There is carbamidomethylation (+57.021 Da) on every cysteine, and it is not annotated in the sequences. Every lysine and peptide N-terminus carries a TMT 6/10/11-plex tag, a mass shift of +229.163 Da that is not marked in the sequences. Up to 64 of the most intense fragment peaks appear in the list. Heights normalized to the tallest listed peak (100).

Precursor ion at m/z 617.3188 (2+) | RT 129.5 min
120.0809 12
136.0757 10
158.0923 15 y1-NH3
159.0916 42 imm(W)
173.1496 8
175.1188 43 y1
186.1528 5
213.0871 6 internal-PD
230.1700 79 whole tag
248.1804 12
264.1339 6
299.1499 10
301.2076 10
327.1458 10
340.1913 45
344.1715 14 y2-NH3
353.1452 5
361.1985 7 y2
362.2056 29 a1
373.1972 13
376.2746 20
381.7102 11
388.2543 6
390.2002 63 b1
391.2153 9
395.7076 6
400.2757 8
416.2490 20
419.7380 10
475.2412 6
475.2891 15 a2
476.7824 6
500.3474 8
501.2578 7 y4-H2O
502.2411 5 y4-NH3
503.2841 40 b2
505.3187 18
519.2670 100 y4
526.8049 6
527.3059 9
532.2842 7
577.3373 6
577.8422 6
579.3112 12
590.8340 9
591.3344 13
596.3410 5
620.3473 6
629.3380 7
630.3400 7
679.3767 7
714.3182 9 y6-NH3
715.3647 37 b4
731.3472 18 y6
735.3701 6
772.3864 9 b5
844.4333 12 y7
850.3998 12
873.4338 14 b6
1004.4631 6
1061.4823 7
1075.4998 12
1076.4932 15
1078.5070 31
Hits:
* CLPDGTWR [confident, 99%]
PTMs: only the fixed ones | Molecular formula: C51[13C]4H85N14[15N]O15S | Explained intensity: 55% | Backbone bonds with an ion: 6 of 7 | Protein match: Complement component C6 (C6, P13671) | Position in protein: 686-693 | Observed mass: 1232.623 Da

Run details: The sample under study is from Homo sapiens. Recorded for this sample: material: lung tissue; clinical group: never-smoker lung adenocarcinoma without EGFR or ALK alteration; extract: tryptic peptides, high-pH reversed-phase fraction, global proteome; fraction: 17. Protease used: trypsin. The peptide ions were fragmented by HCD; the mass spectrometer was Q Exactive.